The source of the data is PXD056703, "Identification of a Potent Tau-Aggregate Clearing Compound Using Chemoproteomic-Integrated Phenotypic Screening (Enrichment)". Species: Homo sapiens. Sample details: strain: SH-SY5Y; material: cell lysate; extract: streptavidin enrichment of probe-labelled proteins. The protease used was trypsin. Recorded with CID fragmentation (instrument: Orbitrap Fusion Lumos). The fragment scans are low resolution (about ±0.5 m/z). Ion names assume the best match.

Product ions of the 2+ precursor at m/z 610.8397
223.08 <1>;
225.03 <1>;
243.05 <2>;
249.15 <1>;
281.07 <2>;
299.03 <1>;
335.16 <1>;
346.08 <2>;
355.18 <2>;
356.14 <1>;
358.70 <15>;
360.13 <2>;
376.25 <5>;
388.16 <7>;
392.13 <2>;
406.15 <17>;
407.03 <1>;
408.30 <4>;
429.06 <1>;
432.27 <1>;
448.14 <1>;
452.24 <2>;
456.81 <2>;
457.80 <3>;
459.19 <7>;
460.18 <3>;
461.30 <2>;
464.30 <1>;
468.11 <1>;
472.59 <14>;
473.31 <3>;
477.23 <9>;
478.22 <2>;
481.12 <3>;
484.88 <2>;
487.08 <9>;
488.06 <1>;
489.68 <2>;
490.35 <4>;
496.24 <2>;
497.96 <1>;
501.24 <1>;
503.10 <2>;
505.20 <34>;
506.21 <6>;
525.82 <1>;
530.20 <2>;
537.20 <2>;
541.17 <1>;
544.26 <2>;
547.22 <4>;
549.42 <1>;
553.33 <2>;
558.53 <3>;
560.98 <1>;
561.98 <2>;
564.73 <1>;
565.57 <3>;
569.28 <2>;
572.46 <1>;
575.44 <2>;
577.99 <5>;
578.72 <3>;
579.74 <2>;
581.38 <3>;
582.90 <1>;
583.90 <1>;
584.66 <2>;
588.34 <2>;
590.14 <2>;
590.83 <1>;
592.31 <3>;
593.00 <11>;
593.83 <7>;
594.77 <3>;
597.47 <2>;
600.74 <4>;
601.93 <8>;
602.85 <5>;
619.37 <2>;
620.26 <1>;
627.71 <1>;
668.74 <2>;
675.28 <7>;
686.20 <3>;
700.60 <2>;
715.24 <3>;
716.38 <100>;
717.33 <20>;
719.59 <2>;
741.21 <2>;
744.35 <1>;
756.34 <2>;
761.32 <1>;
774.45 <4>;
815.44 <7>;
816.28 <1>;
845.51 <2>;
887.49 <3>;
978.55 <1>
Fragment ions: 376.25 (y1 +K[TMT6plex]), 490.35 (y2 +N), 619.37 (y3 +E), 716.38 (y4 +P), 358.70 (y4^2+), 815.44 (y5 +V), 408.30 (y5^2+), 243.05 (b2 +EL), 406.15 (b3 +Y), 505.20 (b4 +V), 473.31 (y2-NH3), 388.16 (b3-H2O), 487.08 (b4-H2O), 477.23 (a4), 601.93 (parent-H2O^2+), 407.03 (b3 M+1), 488.06 (b4-H2O M+1), 506.21 (b4 M+1), 717.33 (y4 M+1), 816.28 (y5 M+1)
Possible identities:
* ELYVPENK[TMT6plex]: confident
Mods: a TMT 6/10/11-plex tag on K8
Formula: C53[13C]4H90N11[15N]O17
Monoisotopic mass: 1219.6651 Da
Share of listed intensity explained: 56%
Bonds covered: 6 of 7
Protein: Bifunctional 3'-phosphoadenosine 5'-phosphosulfate synthase 1 (PAPSS1, O43252)
Residues: 236-243
Species: Homo sapiens
Precursor neutral mass: 1219.665 Da
Residues the ladder does not order: E1-L2